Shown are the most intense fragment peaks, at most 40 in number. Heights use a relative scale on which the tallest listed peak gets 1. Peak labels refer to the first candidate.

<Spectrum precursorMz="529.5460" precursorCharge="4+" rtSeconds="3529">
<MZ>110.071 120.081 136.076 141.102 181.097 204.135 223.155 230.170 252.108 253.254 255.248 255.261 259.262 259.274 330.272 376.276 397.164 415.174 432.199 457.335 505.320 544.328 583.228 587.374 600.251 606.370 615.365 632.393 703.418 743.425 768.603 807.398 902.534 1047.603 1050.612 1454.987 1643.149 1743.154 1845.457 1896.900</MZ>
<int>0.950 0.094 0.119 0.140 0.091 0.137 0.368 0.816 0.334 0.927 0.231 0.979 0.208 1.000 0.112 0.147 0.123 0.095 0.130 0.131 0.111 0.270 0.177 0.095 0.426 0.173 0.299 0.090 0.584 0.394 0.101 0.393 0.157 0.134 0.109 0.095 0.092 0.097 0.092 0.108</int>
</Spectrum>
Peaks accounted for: 376.276 -> y1+ +K[TMT6plex], 505.320 -> y2+ +E, 606.370 -> y3+ +T, 703.418 -> y4+ +P, 252.108 -> b2+ +HN, 415.174 -> b3+ +Y, 600.251 -> b5+ +QG, 397.164 -> b3-H2O+, 583.228 -> b5-NH3+, 110.071 -> H immonium, 136.076 -> Y immonium, 230.170 -> tag ion
Peptide: HNYQGPTIGSK[TMT6plex]PTEK[TMT6plex]
How sure: 99%
Other contenders: nothing close
Elemental formula: C88[13C]8H153N23[15N]2O28
Mass error: +1.1 ppm
Share of listed intensity explained: 36%
Bonds covered: 7 of 14
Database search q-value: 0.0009
Precursor neutral mass: 2114.155 Da

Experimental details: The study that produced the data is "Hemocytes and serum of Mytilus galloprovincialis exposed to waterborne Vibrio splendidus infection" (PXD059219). Derived from Mytilus galloprovincialis. enzyme=trypsin. Which instrument? LTQ Orbitrap Elite.